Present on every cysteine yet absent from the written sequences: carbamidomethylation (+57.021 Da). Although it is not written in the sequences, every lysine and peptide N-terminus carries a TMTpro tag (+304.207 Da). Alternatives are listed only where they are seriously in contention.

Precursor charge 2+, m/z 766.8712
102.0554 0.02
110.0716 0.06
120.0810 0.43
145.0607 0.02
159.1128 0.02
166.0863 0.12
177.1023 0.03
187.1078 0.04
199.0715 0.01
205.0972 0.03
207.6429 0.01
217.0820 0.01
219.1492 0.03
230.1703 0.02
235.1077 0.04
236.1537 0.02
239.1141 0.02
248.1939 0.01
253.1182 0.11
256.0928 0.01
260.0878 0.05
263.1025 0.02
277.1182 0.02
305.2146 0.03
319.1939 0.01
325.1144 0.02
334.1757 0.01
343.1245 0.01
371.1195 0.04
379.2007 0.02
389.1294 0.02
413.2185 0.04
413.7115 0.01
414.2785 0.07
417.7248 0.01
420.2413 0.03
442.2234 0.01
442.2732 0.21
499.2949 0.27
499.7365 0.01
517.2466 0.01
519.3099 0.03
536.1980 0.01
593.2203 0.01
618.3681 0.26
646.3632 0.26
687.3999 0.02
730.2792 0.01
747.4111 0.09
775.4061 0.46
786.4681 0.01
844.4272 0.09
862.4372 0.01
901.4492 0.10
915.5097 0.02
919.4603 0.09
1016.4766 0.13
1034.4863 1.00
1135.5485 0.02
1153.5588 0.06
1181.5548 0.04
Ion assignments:
ion	m/z
y1	166.0863
y2	253.1182
b1	442.2732
b2	499.2949
b3	646.3632
b4	775.4061
b5	862.4372
b6	919.4603
b7	1034.4863
b8	1181.5548
y2-H2O	235.1077
y3-H2O	334.1757
b5-H2O	844.4272
b6-H2O	901.4492
b7-H2O	1016.4766
a1	414.2785
a3	618.3681
a4	747.4111
a8	1153.5588
internal-SG	145.0607
internal-VS-CO	159.1128
internal-GF-CO	177.1023
internal-VS	187.1078
internal-ES-H2O	199.0715
internal-GF	205.0972
internal-ES	217.0820
internal-SGD	260.0878
internal-DF	263.1025
internal-FE	277.1182
internal-ESGD	389.1294
imm E	102.0554
imm H	110.0716
imm F	120.0810
intact tag	305.2146
Best candidate: HGFESGDFVSF (confident)
Modified residues: only the fixed ones
Molecular formula: C65[13C]7H98N14[15N]2O21
Monoisotopic mass: 1531.7268 Da
Error: +0.7 ppm
Cleavages seen: 10 of 10
Protein match: Ubiquitin-like modifier-activating enzyme 1 (UBA1, P22314)
Specificity: one end was not made by the enzyme
Residues whose order the peaks leave open: none

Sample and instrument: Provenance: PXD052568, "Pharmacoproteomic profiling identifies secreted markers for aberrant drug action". Origin (species): Homo sapiens. Secretome or cell samples prepared by SP3 with trypsin/LysC digestion, TMT or TMTpro labelling, and high-pH reversed-phase fractionation. Nano-LC C18 (50 cm) separation, data-dependent HCD on Q Exactive or Orbitrap Fusion Lumos. The sample: strain: HepaRG. For digestion, trypsin was used.